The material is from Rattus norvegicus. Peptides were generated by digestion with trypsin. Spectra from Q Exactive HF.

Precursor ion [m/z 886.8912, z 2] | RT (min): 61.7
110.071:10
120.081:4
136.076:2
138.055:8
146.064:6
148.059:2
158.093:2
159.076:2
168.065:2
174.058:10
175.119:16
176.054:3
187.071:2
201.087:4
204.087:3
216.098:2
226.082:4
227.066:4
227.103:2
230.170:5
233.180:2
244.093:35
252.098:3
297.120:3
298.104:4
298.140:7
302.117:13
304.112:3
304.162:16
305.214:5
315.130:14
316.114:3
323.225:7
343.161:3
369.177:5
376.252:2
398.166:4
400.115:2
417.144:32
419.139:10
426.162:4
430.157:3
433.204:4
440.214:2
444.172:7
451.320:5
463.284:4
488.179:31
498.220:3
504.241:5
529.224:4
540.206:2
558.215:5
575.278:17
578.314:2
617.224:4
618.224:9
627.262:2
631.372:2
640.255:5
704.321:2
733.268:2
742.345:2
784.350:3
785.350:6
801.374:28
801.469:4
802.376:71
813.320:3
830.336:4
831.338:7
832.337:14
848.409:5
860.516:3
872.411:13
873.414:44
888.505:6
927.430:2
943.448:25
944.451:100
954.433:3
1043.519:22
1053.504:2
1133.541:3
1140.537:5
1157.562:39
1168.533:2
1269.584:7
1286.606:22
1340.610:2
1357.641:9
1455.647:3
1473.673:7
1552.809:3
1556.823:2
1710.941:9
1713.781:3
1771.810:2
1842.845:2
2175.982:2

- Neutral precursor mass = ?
  1771.768 Da, the result of (m/z minus 1.00728) times 2.

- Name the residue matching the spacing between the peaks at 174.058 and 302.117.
  The step is 128.059; glutamine (Q) has residue mass 128.059 and matches it.

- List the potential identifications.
  * [Acetyl]-MQDAENVAAPEAAEER | 99%

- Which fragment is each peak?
  417.144 → b3
488.179 → b4
801.374 → y7
943.448 → y9
575.278 → y5
175.119 → y1
304.162 → y2
315.130 → internal QDA
872.411 → y8
302.117 → b2
174.058 → b1
444.172 → internal QDAE
298.140 → internal APE
146.064 → a1
369.177 → internal AAPE
504.241 → y4
830.336 → b7
433.204 → y3
298.104 → internal DAE-H2O
617.224 → b5
498.220 → internal PEAAE
430.157 → internal DAEN
316.114 → internal DAE
784.350 → y7-NH3
343.161 → internal ENV
400.115 → b3-NH3
627.262 → internal PEAAEE
704.321 → y6
158.093 → y1-NH3

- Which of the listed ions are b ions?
  b1, b2, b3, b4, b5 and b7.

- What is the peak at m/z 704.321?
  The identity of the m/z 704.321 peak is y6: the last 6 residues (EAAEER), charge 1+.

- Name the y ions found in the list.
  y1, y2, y3, y4, y5, y6, y7, y8 and y9.

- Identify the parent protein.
  Eukaryotic translation initiation factor 3 subunit B (Eif3b, Q4G061), residues 1 to 16.